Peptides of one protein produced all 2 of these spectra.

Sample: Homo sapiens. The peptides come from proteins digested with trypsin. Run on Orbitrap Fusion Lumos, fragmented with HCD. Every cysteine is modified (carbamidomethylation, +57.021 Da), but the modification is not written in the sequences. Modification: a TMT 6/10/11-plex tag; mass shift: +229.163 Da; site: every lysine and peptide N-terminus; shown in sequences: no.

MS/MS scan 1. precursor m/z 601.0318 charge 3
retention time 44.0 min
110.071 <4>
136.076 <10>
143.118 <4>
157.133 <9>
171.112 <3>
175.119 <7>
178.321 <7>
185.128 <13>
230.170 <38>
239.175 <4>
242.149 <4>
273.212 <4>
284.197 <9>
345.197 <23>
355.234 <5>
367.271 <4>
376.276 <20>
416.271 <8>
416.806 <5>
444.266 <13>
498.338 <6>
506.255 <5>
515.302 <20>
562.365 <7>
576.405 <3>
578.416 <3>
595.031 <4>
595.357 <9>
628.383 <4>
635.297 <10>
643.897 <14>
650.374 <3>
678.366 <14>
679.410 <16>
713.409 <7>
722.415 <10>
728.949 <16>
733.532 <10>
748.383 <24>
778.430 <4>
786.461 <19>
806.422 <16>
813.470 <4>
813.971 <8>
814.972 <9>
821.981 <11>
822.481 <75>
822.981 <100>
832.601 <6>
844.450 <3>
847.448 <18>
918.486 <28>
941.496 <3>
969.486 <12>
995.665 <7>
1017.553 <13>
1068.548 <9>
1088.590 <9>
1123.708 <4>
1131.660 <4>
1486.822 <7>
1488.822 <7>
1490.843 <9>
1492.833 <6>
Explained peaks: 136.076: imm. Y | 230.170: whole tag | 345.197: b1 | 367.271: y2++ | 376.276: y1 | 416.271: a2 | 416.806: y3++ | 444.266: b2 | 498.338: y4++ | 515.302: b3 | 562.365: y5++ | 595.031: prec-H2O+++ | 595.357: prec-NH3+++ | 643.897: y6++ | 650.374: a4 | 678.366: b4 | 679.410: y7++ | 713.409: b8++ | 728.949: y8++ | 733.532: y2 | 778.430: a5 | 806.422: b5 | 832.601: y3 | 941.496: a6 | 969.486: b6 | 995.665: y4 | 1068.548: b7
First choice: DVAYQYVKK
Confidence: 99%

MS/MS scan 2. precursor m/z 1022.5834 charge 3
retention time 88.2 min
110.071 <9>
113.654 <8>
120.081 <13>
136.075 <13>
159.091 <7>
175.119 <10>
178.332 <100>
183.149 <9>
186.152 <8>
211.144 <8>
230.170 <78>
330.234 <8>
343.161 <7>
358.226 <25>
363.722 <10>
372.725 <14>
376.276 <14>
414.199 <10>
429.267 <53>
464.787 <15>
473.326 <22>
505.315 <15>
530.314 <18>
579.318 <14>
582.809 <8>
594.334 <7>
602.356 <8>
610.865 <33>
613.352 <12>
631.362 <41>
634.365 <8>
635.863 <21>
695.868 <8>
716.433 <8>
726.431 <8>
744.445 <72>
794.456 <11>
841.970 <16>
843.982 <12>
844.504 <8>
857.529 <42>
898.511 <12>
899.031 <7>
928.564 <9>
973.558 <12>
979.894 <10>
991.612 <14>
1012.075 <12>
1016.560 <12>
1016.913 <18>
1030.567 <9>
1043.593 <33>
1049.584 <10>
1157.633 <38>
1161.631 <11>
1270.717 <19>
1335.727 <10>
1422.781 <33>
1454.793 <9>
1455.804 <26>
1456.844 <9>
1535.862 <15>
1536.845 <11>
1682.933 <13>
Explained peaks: 120.081: imm. F | 230.170: whole tag | 330.234: a1 | 343.161: internal DNI | 358.226: b1 | 414.199: internal IADN | 429.267: b2 | 505.315: y2 | 530.314: b3 | 602.356: y6-NH3++ | 610.865: y6++ | 613.352: b4-H2O | 631.362: b4 | 634.365: y3 | 726.431: b5-H2O | 744.445: b5 | 841.970: y10++ | 857.529: b6 | 898.511: y11++ | 928.564: b7 | 991.612: y4 | 1012.075: y13++ | 1016.913: prec-NH3+++ | 1043.593: b8 | 1157.633: b9 | 1270.717: b10 | 1422.781: y8 | 1535.862: y9 | 1682.933: y10
First choice: QATTIIADNIIFLSDQTKEKE
Confidence: 99%

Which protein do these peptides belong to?
Single-stranded DNA-binding protein, mitochondrial (SSBP1, Q04837).

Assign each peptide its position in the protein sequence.
DVAYQYVKK (96-104), QATTIIADNIIFLSDQTKEKE (128-148).

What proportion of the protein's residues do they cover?
Covered residues: 30/148 (20%).